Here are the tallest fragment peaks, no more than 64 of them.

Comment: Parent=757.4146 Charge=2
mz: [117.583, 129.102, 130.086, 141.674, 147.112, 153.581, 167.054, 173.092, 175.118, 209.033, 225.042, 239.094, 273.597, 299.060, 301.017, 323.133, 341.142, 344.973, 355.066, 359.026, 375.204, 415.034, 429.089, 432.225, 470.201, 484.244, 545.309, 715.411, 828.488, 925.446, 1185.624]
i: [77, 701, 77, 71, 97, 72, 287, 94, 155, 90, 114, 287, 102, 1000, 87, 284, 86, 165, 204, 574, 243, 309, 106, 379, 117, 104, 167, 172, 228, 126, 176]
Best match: AEKDELLGILGPMK (0.90)
Precursor mass error: -5.0 ppm
Cleavages seen: 6 of 13
Source protein: Group 1 truncated hemoglobin (NITMOv2_1993, A0A0K2GBU2)
Organism: Nitrospira moscoviensis
Precursor neutral mass: 1512.815 Da
Fragment ions: y1-H2O+ = 129.102, y1-NH3+ = 130.086, y1+ = 147.112, a2+ = 173.092, y3+ = 375.204, y4+ = 432.225, y5+ = 545.309, y7+ = 715.411, y8+ = 828.488

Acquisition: Organism: Nitrospira moscoviensis. The proteins underwent trypsin digestion. Acquisition was done on Q Exactive.